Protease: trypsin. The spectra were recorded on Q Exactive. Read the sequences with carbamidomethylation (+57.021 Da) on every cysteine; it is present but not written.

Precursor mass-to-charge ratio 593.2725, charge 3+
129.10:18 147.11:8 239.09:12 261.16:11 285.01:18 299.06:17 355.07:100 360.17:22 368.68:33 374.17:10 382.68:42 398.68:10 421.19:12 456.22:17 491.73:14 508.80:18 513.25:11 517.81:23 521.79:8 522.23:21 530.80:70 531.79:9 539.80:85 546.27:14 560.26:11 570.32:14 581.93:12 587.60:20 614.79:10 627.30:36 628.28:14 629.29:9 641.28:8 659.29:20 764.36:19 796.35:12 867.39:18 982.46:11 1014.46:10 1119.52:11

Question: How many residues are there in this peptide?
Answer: Number of residues: 14.

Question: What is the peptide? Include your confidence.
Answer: {"RQNNNHFAHHTCNK": 0.99}

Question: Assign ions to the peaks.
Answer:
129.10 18 y1-H2O
147.11 8 y1
239.09 12 ?
261.16 11 y2
285.01 18 ?
299.06 17 ?
355.07 100 ?
360.17 22 ?
368.68 33 ?
374.17 10 b6-NH3^2+
382.68 42 b6^2+
398.68 10 y6^2+
421.19 12 y3
456.22 17 b7^2+
491.73 14 b8^2+
508.80 18 ?
513.25 11 b4
517.81 23 ?
521.79 8 ?
522.23 21 y4
530.80 70 ?
531.79 9 ?
539.80 85 ?
546.27 14 ?
560.26 11 b9^2+
570.32 14 ?
581.93 12 ?
587.60 20 p-NH3^3+
614.79 10 ?
627.30 36 b5
628.28 14 ?
629.29 9 ?
641.28 8 y5-H2O
659.29 20 y5
764.36 19 b6
796.35 12 y6
867.39 18 y7
982.46 11 b8
1014.46 10 y8
1119.52 11 b9

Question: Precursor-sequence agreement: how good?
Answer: A theoretical m/z of 593.2731 puts the error at -1.0 ppm.